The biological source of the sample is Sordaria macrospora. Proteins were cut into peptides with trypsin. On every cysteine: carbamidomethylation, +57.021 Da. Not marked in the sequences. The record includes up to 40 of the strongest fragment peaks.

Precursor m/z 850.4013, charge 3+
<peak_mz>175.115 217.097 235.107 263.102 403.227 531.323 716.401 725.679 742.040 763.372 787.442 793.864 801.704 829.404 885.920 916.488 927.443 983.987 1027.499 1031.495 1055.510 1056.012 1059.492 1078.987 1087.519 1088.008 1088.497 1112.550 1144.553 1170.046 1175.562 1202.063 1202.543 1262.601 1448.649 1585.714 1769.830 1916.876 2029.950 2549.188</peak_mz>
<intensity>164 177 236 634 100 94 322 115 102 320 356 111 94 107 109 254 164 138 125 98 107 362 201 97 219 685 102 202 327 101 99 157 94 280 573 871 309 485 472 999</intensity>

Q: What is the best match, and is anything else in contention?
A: {"FDLGSLM(+15.99)ALHGESGSDEAGQKVER": "confident, 99%"}

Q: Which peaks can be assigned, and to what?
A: [(235.11, "a2"), (263.10, "b2"), (403.23, "y3"), (531.32, "y4"), (716.40, "y6"), (787.44, "y7"), (916.49, "y8"), (1031.50, "y9"), (1055.51, "y21-CH4SO 2+"), (1078.99, "y21-NH3 2+"), (1087.52, "y21 2+"), (1175.56, "y11"), (1262.60, "y12"), (1448.65, "y14"), (1585.71, "y15"), (1769.83, "y17"), (1916.88, "y18"), (2029.95, "y19"), (2549.19, "prec")]